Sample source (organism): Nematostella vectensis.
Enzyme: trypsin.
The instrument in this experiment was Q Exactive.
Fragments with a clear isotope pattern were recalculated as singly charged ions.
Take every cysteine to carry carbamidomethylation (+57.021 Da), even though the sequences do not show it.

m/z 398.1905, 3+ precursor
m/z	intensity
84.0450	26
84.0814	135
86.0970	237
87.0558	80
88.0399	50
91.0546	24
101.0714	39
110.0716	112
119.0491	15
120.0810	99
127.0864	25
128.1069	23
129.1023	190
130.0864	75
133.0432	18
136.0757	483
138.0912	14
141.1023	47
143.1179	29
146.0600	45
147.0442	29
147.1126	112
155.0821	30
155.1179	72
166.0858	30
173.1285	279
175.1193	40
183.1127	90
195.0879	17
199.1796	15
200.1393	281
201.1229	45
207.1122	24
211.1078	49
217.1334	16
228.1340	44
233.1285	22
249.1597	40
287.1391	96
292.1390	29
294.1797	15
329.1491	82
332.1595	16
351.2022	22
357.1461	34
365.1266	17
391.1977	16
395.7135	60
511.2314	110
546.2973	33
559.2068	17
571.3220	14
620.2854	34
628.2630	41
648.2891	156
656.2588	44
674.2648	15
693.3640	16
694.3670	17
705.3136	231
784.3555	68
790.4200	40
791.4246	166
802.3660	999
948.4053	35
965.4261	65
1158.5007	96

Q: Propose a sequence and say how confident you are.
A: NLYPGHCGFK, probability 99%

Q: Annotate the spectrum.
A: 147.1126 [y1] | 294.1797 [y2] | 351.2022 [y3] | 511.2314 [y4] | 648.2891 [y5] | 705.3136 [y6] | 802.3660 [y7] | 965.4261 [y8] | 228.1340 [b2] | 391.1977 [b3] | 129.1023 [y1-H2O] | 130.0864 [y1-NH3] | 948.4053 [y8-NH3] | 211.1078 [b2-NH3] | 87.0558 [a1] | 200.1393 [a2] | 127.0864 [int. PG-CO] | 155.0821 [int. PG] | 195.0879 [int. GH] | 292.1390 [int. PGH] | 365.1266 [int. CGF] | 656.2588 [int. PGHCGF] | 84.0814 [imm. K-NH3] | 86.0970 [imm. L/I] | 110.0716 [imm. H] | 120.0810 [imm. F] | 133.0432 [imm. C(cam)] | 136.0757 [imm. Y]

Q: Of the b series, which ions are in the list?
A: b2 and b3.

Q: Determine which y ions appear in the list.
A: y1, y2, y3, y4, y5, y6, y7 and y8.

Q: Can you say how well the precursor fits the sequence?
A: A theoretical m/z of 398.1904 puts the error at +0.1 ppm.

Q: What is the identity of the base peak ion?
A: m/z 802.3660 is due to y7, that is, the last 7 residues (PGHCGFK), charge 1+.